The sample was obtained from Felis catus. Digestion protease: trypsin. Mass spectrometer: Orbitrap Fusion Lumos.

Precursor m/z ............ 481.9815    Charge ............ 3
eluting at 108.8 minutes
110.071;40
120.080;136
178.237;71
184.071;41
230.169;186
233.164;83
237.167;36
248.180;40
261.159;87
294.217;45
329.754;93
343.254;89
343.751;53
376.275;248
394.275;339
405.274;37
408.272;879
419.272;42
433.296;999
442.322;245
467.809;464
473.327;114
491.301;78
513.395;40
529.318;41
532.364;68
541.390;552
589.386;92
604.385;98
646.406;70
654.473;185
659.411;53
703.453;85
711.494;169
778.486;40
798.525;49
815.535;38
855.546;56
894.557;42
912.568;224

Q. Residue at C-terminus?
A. Lysine, K.

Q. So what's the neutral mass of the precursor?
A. 1442.923 Da, where the mass equals 3 times (m/z − 1.00728).

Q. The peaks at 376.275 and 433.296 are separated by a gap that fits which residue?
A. With a residue mass of 57.021, glycine (G) matches the gap of 57.021.

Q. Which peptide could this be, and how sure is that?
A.
- [TMT6plex]-LVVLGSGGVGK[TMT6plex]	confident, 99%

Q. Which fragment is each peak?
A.
y1: 376.275
y2: 433.296
y3: 532.364
y4: 589.386
y5: 646.406
b1: 343.254
b2: 442.322
b3: 541.390
b4: 654.473
b5: 711.494
b6: 798.525
b7: 855.546
b8: 912.568
b8-H2O: 894.557
a3: 513.395
tag ion: 230.169